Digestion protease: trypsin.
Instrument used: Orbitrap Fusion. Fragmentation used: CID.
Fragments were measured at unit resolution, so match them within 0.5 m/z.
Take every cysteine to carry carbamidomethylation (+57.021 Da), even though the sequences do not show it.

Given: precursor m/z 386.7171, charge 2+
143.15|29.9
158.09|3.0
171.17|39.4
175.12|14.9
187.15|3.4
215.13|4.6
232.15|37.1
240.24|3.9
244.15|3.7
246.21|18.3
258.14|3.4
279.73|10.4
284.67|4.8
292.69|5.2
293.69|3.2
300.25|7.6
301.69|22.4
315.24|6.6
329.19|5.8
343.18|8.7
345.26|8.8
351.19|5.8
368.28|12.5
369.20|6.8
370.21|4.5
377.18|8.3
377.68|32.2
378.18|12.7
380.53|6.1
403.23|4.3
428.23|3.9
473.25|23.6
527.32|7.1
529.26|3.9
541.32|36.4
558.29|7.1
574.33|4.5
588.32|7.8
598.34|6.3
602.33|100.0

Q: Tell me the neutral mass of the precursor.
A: 771.420 Da, calculated as (m/z − 1.00728) × 2.

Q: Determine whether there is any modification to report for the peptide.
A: No reportable modification.

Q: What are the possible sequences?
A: AVEQVAR [firm, 99%]

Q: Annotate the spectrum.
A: 143.15: a2; 158.09: y1-NH3; 171.17: b2; 175.12: y1; 246.21: y2; 300.25: b3; 301.69: y5(2+); 345.26: y3; 351.19: y6(2+); 377.68: prec-H2O(2+); 428.23: b4; 473.25: y4; 527.32: b5; 598.34: b6; 602.33: y5

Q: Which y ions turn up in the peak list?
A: y1, y2, y3, y4, y5 and y6.

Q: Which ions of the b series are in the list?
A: b2, b3, b4, b5 and b6.

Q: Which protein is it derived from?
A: Annexin (AB1Y20_001796, A0AB34KEK0), residues 244 to 250; the same sequence is also encoded elsewhere (other genes: 1).